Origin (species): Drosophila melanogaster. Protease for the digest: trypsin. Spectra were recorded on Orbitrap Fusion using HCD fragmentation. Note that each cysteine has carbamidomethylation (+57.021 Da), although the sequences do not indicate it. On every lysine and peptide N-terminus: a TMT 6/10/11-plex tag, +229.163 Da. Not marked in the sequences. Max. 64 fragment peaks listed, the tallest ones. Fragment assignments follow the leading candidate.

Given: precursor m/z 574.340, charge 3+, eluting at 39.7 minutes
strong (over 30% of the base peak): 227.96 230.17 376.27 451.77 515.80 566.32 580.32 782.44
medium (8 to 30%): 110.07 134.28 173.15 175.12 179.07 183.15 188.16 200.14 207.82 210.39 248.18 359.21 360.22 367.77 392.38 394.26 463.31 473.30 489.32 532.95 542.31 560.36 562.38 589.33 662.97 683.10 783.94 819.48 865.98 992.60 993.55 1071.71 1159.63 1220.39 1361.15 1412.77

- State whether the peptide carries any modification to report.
  None to report.

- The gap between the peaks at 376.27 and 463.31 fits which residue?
  Measured gap 87.04 versus residue mass 87.03: a match to serine (S).

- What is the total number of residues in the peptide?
  Its length is 9 residues.

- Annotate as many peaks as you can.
  whole tag 230.17 | y(1) 376.27 | b(4)(2+) 451.77 | b(6)(2+) 580.32 | b(5)(2+) 515.80 | y(2) 463.31 | b(3)(2+) 394.26 | b(6) 1159.63 | y(5) 819.48 | y(3) 562.38

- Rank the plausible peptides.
  KAEDQEVSK 0.99